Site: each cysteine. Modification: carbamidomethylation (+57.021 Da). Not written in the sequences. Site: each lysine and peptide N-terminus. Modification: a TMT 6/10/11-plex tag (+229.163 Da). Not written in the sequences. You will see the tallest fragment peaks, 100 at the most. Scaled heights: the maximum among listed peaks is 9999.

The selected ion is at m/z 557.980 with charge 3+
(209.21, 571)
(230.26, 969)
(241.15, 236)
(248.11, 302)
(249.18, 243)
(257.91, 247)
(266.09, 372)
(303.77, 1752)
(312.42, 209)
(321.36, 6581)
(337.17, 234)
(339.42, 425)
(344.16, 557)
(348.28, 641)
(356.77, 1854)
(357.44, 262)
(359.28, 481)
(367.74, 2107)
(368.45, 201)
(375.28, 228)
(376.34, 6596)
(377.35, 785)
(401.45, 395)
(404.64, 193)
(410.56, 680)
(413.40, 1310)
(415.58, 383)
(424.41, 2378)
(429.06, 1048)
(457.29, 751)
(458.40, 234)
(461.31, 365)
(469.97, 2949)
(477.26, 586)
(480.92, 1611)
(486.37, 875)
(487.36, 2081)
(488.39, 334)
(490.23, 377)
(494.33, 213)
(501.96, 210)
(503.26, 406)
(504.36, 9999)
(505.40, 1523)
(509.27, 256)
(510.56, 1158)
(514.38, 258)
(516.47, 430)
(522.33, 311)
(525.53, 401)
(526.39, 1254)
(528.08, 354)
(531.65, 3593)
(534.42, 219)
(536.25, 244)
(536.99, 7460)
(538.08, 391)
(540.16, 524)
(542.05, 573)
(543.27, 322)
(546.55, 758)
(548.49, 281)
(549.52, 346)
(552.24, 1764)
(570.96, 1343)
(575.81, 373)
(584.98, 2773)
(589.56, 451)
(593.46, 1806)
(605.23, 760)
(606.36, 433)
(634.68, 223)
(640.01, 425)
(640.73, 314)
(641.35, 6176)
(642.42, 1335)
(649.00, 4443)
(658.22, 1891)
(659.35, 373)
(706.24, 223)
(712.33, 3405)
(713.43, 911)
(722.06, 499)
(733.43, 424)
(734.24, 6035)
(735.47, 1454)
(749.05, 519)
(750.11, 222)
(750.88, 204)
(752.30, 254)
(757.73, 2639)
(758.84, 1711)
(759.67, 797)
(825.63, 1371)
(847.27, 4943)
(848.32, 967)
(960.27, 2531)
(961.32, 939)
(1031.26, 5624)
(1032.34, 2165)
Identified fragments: 376.34 y1 +K, 504.36 y2 +Q, 641.35 y3 +H, 321.36 y3^2, 712.33 y4 +A, 413.40 y5^2 +L, 469.97 y6^2 +I, 477.26 b2 +SC, 605.23 b3 +Q, 734.24 b4 +E, 367.74 b4^2, 847.27 b5 +I, 424.41 b5^2, 960.27 b6 +L, 480.92 b6^2, 1031.26 b7 +A, 584.98 b8^2 +H, 649.00 b9^2 +Q, 356.77 y4^2 or y7^3, 552.24 p-H2O^3, 377.35 y1 isotope, 505.40 y2 isotope, 642.42 y3 isotope, 713.43 y4 isotope, 848.32 b5 isotope, 961.32 b6 isotope, 1032.34 b7 isotope
What it could be: {"SCQEILAHQK": 0.99}
PTMs: only the fixed ones
Monoisotopic mass: 1670.9180 Da
Matched intensity: 61%
Protein's organism: Homo sapiens
Residues whose order the peaks leave open: S1-C2

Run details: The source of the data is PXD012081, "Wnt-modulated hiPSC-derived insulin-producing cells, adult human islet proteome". Material from Homo sapiens was analysed. The sample: run type: fraction series; material: hiPSC-derived pancreatic endocrine cells and adult pancreatic islets (mixed in TMT pool); extract: basic pH reversed-phase peptide fraction. Digestion was done with trypsin. Acquired on Orbitrap Fusion with CID. Fragment masses are of low resolution, good to about 0.5 m/z.